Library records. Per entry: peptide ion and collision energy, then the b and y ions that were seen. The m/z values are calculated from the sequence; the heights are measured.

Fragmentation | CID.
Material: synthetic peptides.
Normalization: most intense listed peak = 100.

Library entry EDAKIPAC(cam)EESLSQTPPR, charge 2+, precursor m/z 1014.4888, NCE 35
<pre>
1659.753	3 <b15>
1584.769	7 <y14>
1471.685	100 <y13>
1374.632	2 <y12>
1303.595	3 <y11>
1143.564	2 <y10>
949.967	2 <y17 2+>
927.433	1 <b17 2+>
892.454	58 <y16 2+>
885.479	9 <y8>
856.935	2 <y15 2+>
792.888	4 <y14 2+>
736.346	6 <y13 2+>
685.363	4 <y6>
598.331	1 <y5>
557.293	18 <b5>
470.272	2 <y4>
444.209	5 <b4>
369.224	5 <y3>
</pre>

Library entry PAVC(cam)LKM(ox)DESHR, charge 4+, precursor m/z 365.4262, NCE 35
<pre>
596.266	43 <y9 2+>
541.280	13 <b5>
530.744	17 <b9 2+>
516.251	22 <y8 2+>
466.222	100 <b8 2+>
459.709	9 <y7 2+>
454.548	39 <y11 3+>
430.869	52 <y10 3+>
428.862	9 <b11 3+>
428.196	17 <b4>
408.709	9 <b7 2+>
399.210	35 <y3>
397.846	13 <y9 3+>
395.661	9 <y6 2+>
335.191	4 <b6 2+>
312.178	30 <y2>
268.166	9 <b3>
264.630	17 <y4 2+>
200.109	74 <y3 2+>
175.119	17 <y1>
169.097	13 <b2>
156.593	22 <y2 2+>
</pre>

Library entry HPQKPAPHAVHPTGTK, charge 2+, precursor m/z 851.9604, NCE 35
<pre>
1468.802	23 <y14>
1398.739	6 <b13>
1340.743	36 <y13>
1297.691	2 <b12>
1212.648	64 <y12>
1200.638	15 <b11>
1115.596	7 <y11>
1063.580	14 <b10>
1044.558	14 <y10>
947.506	3 <y9>
783.431	100 <y15 2+>
778.908	8 <b15 2+>
739.410	12 <y7>
734.905	14 <y14 2+>
728.384	2 <b14 2+>
699.873	7 <b13 2+>
659.362	6 <b6>
649.349	2 <b12 2+>
640.341	14 <y6>
606.828	3 <y12 2+>
588.325	2 <b5>
532.293	5 <b10 2+>
522.783	9 <y10 2+>
503.282	29 <y5>
406.230	9 <y4>
</pre>

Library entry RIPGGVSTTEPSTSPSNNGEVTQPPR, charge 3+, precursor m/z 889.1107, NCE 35
<pre>
1668.819	2 <b17>
1667.798	2 <y16>
1382.666	3 <y13>
1370.691	12 <b14>
1295.634	17 <y12>
1283.659	4 <b13>
1198.581	11 <y11>
1197.580	1 <b24 2+>
1182.611	3 <b12>
1150.043	24 <y23 2+>
1149.054	100 <b23 2+>
1111.549	1 <y10>
1085.025	8 <b22 2+>
1043.488	2 <y20 2+>
1034.501	14 <b21 2+>
999.972	14 <y19 2+>
998.527	30 <b10>
997.506	4 <y9>
984.966	9 <b20 2+>
949.448	2 <y18 2+>
920.445	2 <b19 2+>
883.463	4 <y8>
869.484	4 <b9>
834.403	40 <y16 2+>
826.442	6 <y7>
777.892	1 <b16 2+>
768.436	3 <b8>
742.360	1 <y14 2+>
697.399	8 <y6>
691.837	6 <y13 2+>
685.849	11 <b14 2+>
667.389	4 <b7>
648.321	25 <y12 2+>
642.333	1 <b13 2+>
599.794	3 <y11 2+>
598.331	11 <y5>
580.357	3 <b6>
497.283	5 <y4>
369.224	33 <y3>
270.192	1 <b2>
</pre>

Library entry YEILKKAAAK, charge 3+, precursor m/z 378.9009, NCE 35
<pre>
729.498	1 <y7>
616.414	5 <y6>
519.281	2 <b4>
494.795	2 <b9 2+>
488.319	9 <y5>
486.316	48 <y9 2+>
459.276	1 <b8 2+>
423.758	2 <b7 2+>
421.795	100 <y8 2+>
406.197	5 <b3>
388.239	2 <b6 2+>
365.253	9 <y7 2+>
360.224	12 <y4>
308.711	4 <y6 2+>
293.113	23 <b2>
289.187	3 <y3>
244.663	4 <y5 2+>
218.150	1 <y2>
147.113	2 <y1>
</pre>

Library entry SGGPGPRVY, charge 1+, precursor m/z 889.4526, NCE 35
<pre>
802.421	8 <y8>
745.399	32 <y7>
708.379	35 <b8>
688.378	32 <y6>
609.310	100 <b7>
591.325	10 <y5>
534.303	17 <y4>
453.209	1 <b6>
437.251	3 <y3>
356.156	3 <b5>
</pre>

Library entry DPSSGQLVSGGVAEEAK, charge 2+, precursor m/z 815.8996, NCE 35
<pre>
1484.686	4 <b16>
1418.712	2 <y15>
1413.649	9 <b15>
1331.680	8 <y14>
1284.607	7 <b14>
1244.648	11 <y13>
1187.627	8 <y12>
1155.564	8 <b13>
1084.527	13 <b12>
1059.568	26 <y11>
985.458	5 <b11>
946.484	49 <y10>
928.437	11 <b10>
871.416	22 <b9>
847.416	100 <y9>
784.384	86 <b8>
760.384	39 <y8>
758.386	21 <y16 2+>
709.860	13 <y15 2+>
703.362	14 <y7>
685.315	48 <b7>
666.344	9 <y14 2+>
646.341	6 <y6>
622.828	4 <y13 2+>
594.317	2 <y12 2+>
572.231	23 <b6>
547.272	16 <y5>
530.288	3 <y11 2+>
476.235	8 <y4>
444.173	4 <b5>
387.151	5 <b4>
347.193	4 <y3>
300.119	4 <b3>
</pre>

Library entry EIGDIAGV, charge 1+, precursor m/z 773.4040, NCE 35
<pre>
656.325	53 <b7>
644.361	1 <y7>
599.304	100 <b6>
531.277	15 <y6>
528.266	64 <b5>
474.256	1 <y5>
415.182	22 <b4>
359.229	7 <y4>
300.155	2 <b3>
246.145	1 <y3>
243.134	3 <b2>
</pre>

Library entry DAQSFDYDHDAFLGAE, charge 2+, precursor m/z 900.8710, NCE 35
<pre>
1582.645	5 <b14>
1525.623	34 <b13>
1486.612	3 <y13>
1412.539	27 <b12>
1399.580	2 <y12>
1265.471	17 <b11>
1252.512	8 <y11>
1194.433	2 <b10>
1137.485	4 <y10>
1079.406	2 <b9>
974.421	4 <y9>
859.394	2 <y8>
843.358	2 <y15 2+>
827.321	100 <b7>
807.839	4 <y14 2+>
791.826	48 <b14 2+>
763.315	11 <b13 2+>
743.810	2 <y13 2+>
722.336	1 <y7>
706.773	6 <b12 2+>
700.294	1 <y12 2+>
664.257	2 <b6>
633.239	1 <b11 2+>
549.230	1 <b5>
536.271	8 <y5>
402.162	1 <b4>
389.203	13 <y4>
315.130	1 <b3>
276.119	5 <y3>
</pre>

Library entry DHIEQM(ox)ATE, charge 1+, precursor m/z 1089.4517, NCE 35
<pre>
974.425	44 <y8>
942.399	95 <b8>
841.351	100 <b7>
837.366	17 <y7>
770.314	78 <b6>
724.282	9 <y6>
623.278	44 <b5>
595.239	14 <y5>
495.220	17 <b4>
467.181	3 <y4>
366.177	10 <b3>
320.145	1 <y3>
</pre>

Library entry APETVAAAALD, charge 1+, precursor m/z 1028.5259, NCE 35
<pre>
957.489	31 <y10>
895.488	7 <b10>
860.436	2 <y9>
782.404	100 <b9>
711.367	64 <b8>
640.330	48 <b7>
630.346	2 <y7>
569.293	21 <b6>
531.277	10 <y6>
498.256	17 <b5>
460.240	10 <y5>
399.187	5 <b4>
</pre>

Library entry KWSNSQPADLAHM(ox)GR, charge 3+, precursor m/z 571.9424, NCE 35
<pre>
1198.563	3 <y11>
1127.548	2 <b10>
1014.464	11 <b9>
983.473	16 <y9>
899.437	3 <b8>
886.420	4 <y8>
815.383	13 <y7>
793.362	100 <y14 2+>
770.354	1 <b14 2+>
741.843	5 <b13 2+>
731.347	20 <b6>
700.356	45 <y6>
668.326	13 <b12 2+>
656.807	6 <y12 2+>
603.289	6 <b5>
599.785	6 <y11 2+>
587.272	19 <y5>
564.278	10 <b10 2+>
556.269	6 <y10 2+>
516.257	27 <b4>
507.736	4 <b9 2+>
492.240	26 <y9 2+>
450.222	2 <b8 2+>
414.704	3 <b7 2+>
408.195	4 <y7 2+>
402.214	1 <b3>
379.176	7 <y3>
366.177	2 <b6 2+>
350.682	12 <y6 2+>
315.182	6 <b2>
302.148	2 <b5 2+>
294.140	2 <y5 2+>
258.621	8 <y4 2+>
232.140	2 <y2>
201.610	1 <b3 2+>
</pre>